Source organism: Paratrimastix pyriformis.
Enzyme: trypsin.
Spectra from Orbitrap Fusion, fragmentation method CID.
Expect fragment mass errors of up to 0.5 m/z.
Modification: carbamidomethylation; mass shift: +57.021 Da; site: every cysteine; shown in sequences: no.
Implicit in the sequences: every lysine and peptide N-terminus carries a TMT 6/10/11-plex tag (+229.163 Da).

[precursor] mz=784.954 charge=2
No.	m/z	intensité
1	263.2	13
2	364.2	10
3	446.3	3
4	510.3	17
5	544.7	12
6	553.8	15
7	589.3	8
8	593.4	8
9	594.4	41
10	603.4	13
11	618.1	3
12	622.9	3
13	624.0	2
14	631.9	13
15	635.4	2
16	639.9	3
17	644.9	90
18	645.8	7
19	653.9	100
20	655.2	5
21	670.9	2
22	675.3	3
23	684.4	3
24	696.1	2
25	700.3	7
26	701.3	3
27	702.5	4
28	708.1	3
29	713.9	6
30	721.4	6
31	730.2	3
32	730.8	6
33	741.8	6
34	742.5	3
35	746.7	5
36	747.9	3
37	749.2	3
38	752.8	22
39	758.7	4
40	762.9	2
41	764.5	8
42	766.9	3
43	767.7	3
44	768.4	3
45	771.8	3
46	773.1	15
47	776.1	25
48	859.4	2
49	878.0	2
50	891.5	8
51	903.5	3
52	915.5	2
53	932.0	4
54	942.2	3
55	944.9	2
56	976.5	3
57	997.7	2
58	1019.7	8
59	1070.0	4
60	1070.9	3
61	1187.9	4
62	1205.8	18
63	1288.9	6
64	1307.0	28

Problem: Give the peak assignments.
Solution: 263.2 [y2 +PF], 364.2 [y3 +T], 976.5 [y9], 593.4 [b3 +LLH], 721.4 [b4 +Q], 891.5 [b6 +GI], 1019.7 [b7 +Q], 510.3 [b7^2], 553.8 [b8^2 +S], 1205.8 [b9 +V], 603.4 [b9^2], 1307.0 [b10 +T], 653.9 [b10^2], 594.4 [b9-H2O^2], 1288.9 [b10-H2O], 644.9 [b10-H2O^2], 776.1 [precursor-H2O^2]

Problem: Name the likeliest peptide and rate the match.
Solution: LLHQGIQSVTPF
Est. probability: 0.99

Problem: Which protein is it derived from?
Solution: Aminoacyl-histidine dipeptidase (PAPYR_4967, A0ABQ8UIW2), residues 240 to 251.

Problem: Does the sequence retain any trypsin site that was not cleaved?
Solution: None were missed.

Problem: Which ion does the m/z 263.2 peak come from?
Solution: What appears at m/z 263.2 is y2, namely the last 2 residues (PF), charge 1+.

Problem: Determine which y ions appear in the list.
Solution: y2, y3 and y9.